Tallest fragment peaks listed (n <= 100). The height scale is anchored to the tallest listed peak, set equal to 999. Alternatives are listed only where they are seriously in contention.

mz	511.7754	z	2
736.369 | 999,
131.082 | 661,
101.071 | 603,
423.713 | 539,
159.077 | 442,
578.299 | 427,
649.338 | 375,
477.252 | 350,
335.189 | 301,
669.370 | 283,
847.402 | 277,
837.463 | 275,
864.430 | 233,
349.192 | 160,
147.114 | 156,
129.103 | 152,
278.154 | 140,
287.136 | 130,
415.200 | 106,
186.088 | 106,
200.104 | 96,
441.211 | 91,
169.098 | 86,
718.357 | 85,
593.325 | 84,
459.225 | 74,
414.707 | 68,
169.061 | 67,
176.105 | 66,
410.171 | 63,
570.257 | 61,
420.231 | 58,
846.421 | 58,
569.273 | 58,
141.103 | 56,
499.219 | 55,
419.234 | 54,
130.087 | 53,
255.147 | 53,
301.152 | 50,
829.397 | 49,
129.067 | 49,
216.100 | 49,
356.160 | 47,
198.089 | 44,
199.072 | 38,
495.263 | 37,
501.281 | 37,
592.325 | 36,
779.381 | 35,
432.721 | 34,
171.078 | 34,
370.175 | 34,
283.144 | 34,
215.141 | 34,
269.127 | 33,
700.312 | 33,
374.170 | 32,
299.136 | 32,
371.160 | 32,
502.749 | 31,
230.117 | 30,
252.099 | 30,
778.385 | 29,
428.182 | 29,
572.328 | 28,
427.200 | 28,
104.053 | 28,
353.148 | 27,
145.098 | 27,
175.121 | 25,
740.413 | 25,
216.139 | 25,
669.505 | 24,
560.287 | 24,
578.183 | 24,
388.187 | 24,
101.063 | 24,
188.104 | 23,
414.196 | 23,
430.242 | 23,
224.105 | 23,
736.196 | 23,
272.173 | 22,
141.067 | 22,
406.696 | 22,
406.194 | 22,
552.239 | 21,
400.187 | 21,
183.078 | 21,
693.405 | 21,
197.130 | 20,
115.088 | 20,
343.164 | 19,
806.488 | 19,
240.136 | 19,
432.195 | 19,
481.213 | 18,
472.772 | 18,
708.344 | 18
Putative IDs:
* GQPAPAAGTPR (prob. 90%)
Elemental formula: C43H71N15O14
Calculated monoisotopic mass: 1021.5305 Da
Intensity explained: 21%
Backbone bonds with an ion: 7 of 10
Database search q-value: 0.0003
Source protein: Methyltransferase domain-containing protein (C3Y92_06625, A0A4P6HJ96)
Residues: 263-273
Precursor neutral mass: 1021.536 Da
Explained peaks: 175.121 is y1, 272.173 is y2, 430.242 is y4, 501.281 is y5, 669.370 is y7, 335.189 is y7++, 740.413 is y8, 837.463 is y9, 419.234 is y9++, 186.088 is b2, 283.144 is b3, 278.154 is y6-NH3++, 169.061 is b2-NH3, 255.147 is a3, 101.071 is immonium Q

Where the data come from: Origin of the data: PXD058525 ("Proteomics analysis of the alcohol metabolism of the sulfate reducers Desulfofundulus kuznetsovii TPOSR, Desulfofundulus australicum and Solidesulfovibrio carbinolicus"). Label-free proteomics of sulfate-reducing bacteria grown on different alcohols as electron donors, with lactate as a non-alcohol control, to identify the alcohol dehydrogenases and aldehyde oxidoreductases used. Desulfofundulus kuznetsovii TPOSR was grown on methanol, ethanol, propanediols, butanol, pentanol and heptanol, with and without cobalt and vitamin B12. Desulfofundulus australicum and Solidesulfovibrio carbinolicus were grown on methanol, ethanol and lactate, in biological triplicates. Conditions of this sample: material: cells; genotype: wild type; treatment: electron donor: methanol; dose: 20 mM; medium: sulfate basal medium with cobalt and vitamin B12; time: mid-exponential phase. Peptides were produced with trypsin as the protease. Spectra were recorded on Orbitrap Exploris 480 using HCD fragmentation.